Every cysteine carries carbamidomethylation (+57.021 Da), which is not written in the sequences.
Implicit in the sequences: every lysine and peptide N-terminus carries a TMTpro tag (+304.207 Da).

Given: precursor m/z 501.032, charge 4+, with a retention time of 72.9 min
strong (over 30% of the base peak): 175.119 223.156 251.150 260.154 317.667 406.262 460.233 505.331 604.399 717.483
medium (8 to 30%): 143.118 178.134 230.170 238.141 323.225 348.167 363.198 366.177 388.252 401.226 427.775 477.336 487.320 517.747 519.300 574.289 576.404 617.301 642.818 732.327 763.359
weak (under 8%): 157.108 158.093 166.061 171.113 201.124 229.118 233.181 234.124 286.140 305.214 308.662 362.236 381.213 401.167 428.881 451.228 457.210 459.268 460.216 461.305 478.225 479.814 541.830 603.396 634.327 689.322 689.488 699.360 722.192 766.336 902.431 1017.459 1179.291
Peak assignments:
- 175.119: y1 +R
- 519.300: y4 +TSR
- 260.154: y4^2
- 634.327: y5 +D
- 317.667: y5^2
- 460.233: y8^2 +GLD
- 517.747: y9^2 +D
- 574.289: y10^2 +I
- 642.818: y11^2 +H
- 428.881: y11^3
- 699.360: y12^2 +L
- 406.262: b1 +T
- 505.331: b2 +V
- 604.399: b3 +V
- 717.483: b4 +L
- 427.775: b5^2 +H
- 541.830: b7^2 +ID
- 157.108: y1-H2O
- 158.093: y1-NH3
- 401.226: y3-NH3
- 251.150: y4-H2O^2
- 617.301: y5-NH3
- 308.662: y5-H2O^2
- 732.327: y6-NH3
- 366.177: y6-H2O^2
- 902.431: y8-NH3
- 451.228: y8-H2O^2
- 1017.459: y9-NH3
- 487.320: b2-H2O
- 477.336: a2
- 576.404: a3
- 689.488: a4
- 143.118: int. GL-CO
- 171.113: int. GL
- 201.124: int. ID-CO
- 229.118: int. ID
- 286.140: int. IDG
- 401.167: int. DGLD
- 460.216: int. DTSR
- 305.214: cleaved tag
Potential peptides:
1. TVVLHIDGLDDTSRR	secure
Chemical formula: C79[13C]7H146N24[15N]2O28 | Calculated mass: 2000.0975 Da | From protein: Armadillo repeat-containing protein 1 (Armc1, Q9D7A8) | Order taken from the database: G8-D10, T12-R14

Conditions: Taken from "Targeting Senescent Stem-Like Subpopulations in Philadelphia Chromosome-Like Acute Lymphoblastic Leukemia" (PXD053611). Organism(s): Mus musculus. Cells were lysed, digested, desalted and labelled with TMT16, then pooled. The pool was separated by high-pH HPLC into 40 fractions concatenated to 20. Phosphopeptides were enriched with TiO2 and analysed on a Q Exactive HF. Protease used: trypsin. Setup: Q Exactive HF, HCD.